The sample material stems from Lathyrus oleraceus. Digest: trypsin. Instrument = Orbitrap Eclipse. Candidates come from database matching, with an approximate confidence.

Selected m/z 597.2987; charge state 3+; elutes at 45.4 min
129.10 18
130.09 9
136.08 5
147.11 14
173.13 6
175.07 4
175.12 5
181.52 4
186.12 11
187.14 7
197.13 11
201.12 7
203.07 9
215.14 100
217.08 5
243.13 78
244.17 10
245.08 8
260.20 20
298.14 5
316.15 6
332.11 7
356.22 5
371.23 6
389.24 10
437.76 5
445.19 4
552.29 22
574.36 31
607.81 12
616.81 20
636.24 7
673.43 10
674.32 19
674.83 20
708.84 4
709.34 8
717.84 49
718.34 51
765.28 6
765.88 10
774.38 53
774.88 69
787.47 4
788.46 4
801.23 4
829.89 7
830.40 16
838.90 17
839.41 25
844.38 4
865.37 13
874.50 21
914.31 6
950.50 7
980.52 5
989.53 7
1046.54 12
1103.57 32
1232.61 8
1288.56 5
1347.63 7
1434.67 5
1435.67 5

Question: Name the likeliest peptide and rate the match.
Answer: IELSDEGGDSNVGKELK (confidence 99%)

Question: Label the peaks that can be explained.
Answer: 129.10 -> y1-H2O | 130.09 -> y1-NH3 | 147.11 -> y1 | 173.13 -> internal LS-CO | 175.07 -> internal SD-CO | 186.12 -> internal GK | 201.12 -> internal LS | 203.07 -> internal SD | 215.14 -> a2 | 217.08 -> internal DE-CO | 243.13 -> b2 | 245.08 -> internal DE | 260.20 -> y2 | 298.14 -> internal LSD-H2O | 316.15 -> internal LSD | 332.11 -> internal SDE | 356.22 -> b3 | 371.23 -> y3-H2O | 389.24 -> y3 | 437.76 -> y8++ | 445.19 -> internal ELSD | 552.29 -> y11++ | 574.36 -> y5 | 607.81 -> y12-H2O++ | 616.81 -> y12++ | 673.43 -> y6 | 674.32 -> y13++ | 674.83 -> y13++ 13C | 708.84 -> y14-H2O++ | 717.84 -> y14++ | 718.34 -> y14++ 13C | 774.38 -> y15++ | 774.88 -> y15++ 13C | 787.47 -> y7 | 829.89 -> y16-H2O++ | 838.90 -> y16++ | 839.41 -> y16++ 13C | 874.50 -> y8 | 989.53 -> y9 | 1046.54 -> y10 | 1103.57 -> y11 | 1232.61 -> y12 | 1347.63 -> y13 | 1434.67 -> y14 | 1435.67 -> y14 13C

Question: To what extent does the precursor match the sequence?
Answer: From the calculated m/z, 597.2987, an error of +0.1 ppm follows.